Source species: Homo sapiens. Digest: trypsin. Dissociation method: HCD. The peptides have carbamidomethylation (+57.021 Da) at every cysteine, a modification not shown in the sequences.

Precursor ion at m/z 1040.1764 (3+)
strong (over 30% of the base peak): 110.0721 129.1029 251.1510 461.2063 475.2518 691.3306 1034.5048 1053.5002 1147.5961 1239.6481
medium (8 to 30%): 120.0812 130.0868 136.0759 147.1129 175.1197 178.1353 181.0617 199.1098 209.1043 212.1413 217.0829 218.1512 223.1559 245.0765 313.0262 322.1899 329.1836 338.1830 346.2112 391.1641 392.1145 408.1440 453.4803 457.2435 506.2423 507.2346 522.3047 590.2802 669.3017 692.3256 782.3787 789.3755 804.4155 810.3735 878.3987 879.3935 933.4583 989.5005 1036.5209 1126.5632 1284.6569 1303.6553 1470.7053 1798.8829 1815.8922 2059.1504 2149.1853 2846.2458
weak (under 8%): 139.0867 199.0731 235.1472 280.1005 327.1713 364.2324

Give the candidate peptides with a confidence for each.
KM[Oxidation]DEYVASLHLPTFDAHLTELTDEQAK [near certain, 99%]

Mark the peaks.
m/z 110.0721: imm. H
m/z 120.0812: imm. F
m/z 129.1029: y1-H2O
m/z 130.0868: y1-NH3
m/z 136.0759: imm. Y
m/z 147.1129: y1
m/z 199.0731: int TD-H2O
m/z 199.1098: int PT
m/z 209.1043: int AH
m/z 212.1413: b2-CH4SO
m/z 217.0829: int TD
m/z 218.1512: y2
m/z 223.1559: int LH-CO
m/z 245.0765: int DE
m/z 251.1510: int LH
m/z 322.1899: int AHL
m/z 327.1713: b3-CH4SO
m/z 329.1836: y3-NH3
m/z 338.1830: int SLH
m/z 346.2112: y3
m/z 391.1641: b3
m/z 392.1145: int M[Oxidation]DE
m/z 408.1440: int DEY
m/z 457.2435: y4-H2O
m/z 461.2063: int PTFD
m/z 475.2518: y4
m/z 590.2802: y5
m/z 669.3017: int PTFDAH
m/z 691.3306: y6
m/z 804.4155: y7
m/z 933.4583: y8
m/z 989.5005: b9-CH4SO
m/z 1034.5048: y9
m/z 1053.5002: b9
m/z 1126.5632: b10-CH4SO
m/z 1147.5961: y10
m/z 1239.6481: b11-CH4SO
m/z 1284.6569: y11
m/z 1303.6553: b11
m/z 1470.7053: y13
m/z 1798.8829: y16-NH3
m/z 1815.8922: y16

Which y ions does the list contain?
y1, y2, y3, y4, y5, y6, y7, y8, y9, y10, y11, y13 and y16.